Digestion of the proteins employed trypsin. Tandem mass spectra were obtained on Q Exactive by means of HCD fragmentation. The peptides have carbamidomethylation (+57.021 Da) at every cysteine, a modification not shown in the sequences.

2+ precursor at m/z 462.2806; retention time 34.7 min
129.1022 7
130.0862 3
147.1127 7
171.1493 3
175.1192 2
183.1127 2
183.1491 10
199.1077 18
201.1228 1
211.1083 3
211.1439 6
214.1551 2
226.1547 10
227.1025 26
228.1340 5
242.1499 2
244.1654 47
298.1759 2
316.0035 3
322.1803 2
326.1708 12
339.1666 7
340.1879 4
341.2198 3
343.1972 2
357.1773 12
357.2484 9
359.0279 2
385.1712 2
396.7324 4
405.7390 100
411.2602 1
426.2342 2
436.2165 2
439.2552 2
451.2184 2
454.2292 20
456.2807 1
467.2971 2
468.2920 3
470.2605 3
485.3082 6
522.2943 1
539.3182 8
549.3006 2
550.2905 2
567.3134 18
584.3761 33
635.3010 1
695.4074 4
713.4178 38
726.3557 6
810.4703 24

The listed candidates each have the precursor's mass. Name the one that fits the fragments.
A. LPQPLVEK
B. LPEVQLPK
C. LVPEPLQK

Answer: B
Tally of matched b and y ions: 5 for A, 12 for B and 5 for C.

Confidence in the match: 99%
Matched peaks: 129.1022 y1-H2O, 130.0862 y1-NH3, 147.1127 y1, 183.1491 a2, 199.1077 internal PE-CO, 211.1439 b2, 214.1551 internal QL-CO, 226.1547 y2-H2O, 227.1025 internal PE, 228.1340 internal VQ, 242.1499 internal QL, 244.1654 y2, 326.1708 internal PEV, 339.1666 internal EVQ-H2O, 340.1879 b3, 341.2198 internal VQL, 357.1773 internal EVQ, 357.2484 y3, 396.7324 y7-H2O²⁺, 405.7390 y7²⁺, 411.2602 a4, 439.2552 b4, 454.2292 internal PEVQ, 467.2971 y4-H2O, 470.2605 internal EVQL, 485.3082 y4, 539.3182 a5, 549.3006 b5-H2O, 550.2905 b5-NH3, 567.3134 b5, 584.3761 y5, 695.4074 y6-H2O, 713.4178 y6, 810.4703 y7